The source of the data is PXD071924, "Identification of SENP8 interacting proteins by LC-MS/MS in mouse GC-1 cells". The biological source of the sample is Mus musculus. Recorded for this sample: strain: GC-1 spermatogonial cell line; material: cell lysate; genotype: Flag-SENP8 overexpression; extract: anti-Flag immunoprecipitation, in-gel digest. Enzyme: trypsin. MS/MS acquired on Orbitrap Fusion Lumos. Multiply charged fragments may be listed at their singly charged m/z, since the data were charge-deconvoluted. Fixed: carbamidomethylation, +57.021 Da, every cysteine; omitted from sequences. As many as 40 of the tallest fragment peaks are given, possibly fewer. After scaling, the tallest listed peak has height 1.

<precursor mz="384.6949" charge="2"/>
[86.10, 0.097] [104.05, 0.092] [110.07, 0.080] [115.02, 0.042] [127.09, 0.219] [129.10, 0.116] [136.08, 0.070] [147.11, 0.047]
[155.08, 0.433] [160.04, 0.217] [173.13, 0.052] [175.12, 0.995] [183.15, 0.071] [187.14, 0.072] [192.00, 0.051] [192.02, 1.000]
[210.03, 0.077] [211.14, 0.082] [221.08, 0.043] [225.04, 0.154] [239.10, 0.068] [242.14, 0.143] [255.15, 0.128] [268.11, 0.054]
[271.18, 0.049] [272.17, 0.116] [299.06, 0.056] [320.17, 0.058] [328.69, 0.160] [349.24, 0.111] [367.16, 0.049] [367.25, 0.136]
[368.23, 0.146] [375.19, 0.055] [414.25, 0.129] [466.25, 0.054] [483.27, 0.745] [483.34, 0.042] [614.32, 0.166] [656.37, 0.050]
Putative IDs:
#1 GPMPPNR, more likely than not, 65%
What each peak is: 175.12: y1, 483.27: y4, 155.08: b2, 127.09: a2, 614.32: y5, 242.14: y4^2, 104.05: Imm-M, 268.11: b3-H2O, 466.25: y4-NH3